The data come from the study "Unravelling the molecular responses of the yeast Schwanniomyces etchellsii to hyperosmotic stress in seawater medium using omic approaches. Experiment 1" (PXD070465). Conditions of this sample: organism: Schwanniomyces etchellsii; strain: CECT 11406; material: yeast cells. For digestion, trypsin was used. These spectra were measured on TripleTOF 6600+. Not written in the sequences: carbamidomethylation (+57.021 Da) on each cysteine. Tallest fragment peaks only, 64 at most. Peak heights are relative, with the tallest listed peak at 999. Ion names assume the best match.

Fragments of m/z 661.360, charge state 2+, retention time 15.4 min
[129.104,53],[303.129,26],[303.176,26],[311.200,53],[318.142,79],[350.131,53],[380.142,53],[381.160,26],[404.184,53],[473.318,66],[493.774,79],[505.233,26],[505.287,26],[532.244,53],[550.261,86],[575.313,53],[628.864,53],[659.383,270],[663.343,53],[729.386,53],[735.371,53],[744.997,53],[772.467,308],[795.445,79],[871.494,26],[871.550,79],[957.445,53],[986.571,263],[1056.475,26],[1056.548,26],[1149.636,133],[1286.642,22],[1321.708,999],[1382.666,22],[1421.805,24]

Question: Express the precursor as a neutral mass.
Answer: The m/z less the proton mass (1.00728), all multiplied by 2, is 1320.705 Da.

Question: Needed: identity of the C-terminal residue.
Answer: R, that is, arginine.

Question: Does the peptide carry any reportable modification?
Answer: No reportable modification.

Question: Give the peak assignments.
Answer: 318.142 b3-H2O | 473.318 y4 | 532.244 b5-H2O | 550.261 b5 | 575.313 y10++ | 659.383 y6 | 663.343 b6 | 772.467 y7 | 871.550 y8 | 986.571 y9 | 1149.636 y10

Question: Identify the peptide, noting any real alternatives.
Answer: ATYDVIADGKIR, 99%

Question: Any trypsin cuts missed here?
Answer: Missed after K10; count 1.

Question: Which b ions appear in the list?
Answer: b5 and b6.

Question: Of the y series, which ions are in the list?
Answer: y4, y6, y7, y8, y9 and y10.